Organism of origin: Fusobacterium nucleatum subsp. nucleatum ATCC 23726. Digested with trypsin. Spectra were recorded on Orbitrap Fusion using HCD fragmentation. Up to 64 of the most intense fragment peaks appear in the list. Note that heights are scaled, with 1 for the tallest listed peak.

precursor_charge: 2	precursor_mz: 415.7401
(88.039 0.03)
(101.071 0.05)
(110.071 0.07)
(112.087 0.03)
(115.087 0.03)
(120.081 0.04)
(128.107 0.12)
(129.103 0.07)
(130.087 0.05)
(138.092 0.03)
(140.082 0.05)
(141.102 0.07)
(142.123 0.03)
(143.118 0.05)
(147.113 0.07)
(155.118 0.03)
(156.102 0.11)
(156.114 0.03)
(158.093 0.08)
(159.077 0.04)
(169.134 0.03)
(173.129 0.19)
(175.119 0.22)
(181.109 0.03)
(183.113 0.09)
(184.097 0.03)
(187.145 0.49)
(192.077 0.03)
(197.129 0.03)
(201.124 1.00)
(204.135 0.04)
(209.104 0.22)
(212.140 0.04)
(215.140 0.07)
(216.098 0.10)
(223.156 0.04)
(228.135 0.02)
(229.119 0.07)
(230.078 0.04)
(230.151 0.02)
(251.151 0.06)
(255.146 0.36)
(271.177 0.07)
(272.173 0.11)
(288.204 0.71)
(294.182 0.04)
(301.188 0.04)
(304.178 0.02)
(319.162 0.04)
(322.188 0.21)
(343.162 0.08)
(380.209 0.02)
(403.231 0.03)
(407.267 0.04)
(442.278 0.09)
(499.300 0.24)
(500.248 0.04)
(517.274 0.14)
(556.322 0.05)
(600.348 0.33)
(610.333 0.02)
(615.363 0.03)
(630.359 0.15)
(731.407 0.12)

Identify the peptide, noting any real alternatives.
VTINDLR (99%)

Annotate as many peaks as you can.
88.04: immonium D, 112.09: immonium R-17, 158.09: y(1)-17, 173.13: a(2), 175.12: y(1), 183.11: b(2)-18, 187.15: internal-TI-28, 197.13: internal-TI-18, 201.12: b(2), 215.14: internal-TI, 228.14: internal-IN, 229.12: internal-DL, 230.08: internal-ND, 271.18: y(2)-17, 288.20: y(2), 343.16: internal-IND, 403.23: y(3), 500.25: y(4)-17, 517.27: y(4), 630.36: y(5), 731.41: y(6)

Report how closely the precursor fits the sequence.
The calculated value is m/z 415.7402, and the resulting error is -0.1 ppm.

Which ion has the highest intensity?
m/z 201.124: b(2), the first 2 residues (VT), charge 1+.

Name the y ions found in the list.
y1, y2, y3, y4, y5 and y6.

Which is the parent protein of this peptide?
Formate--tetrahydrofolate ligase (fhs, Q8RHF4), residues 496 to 502.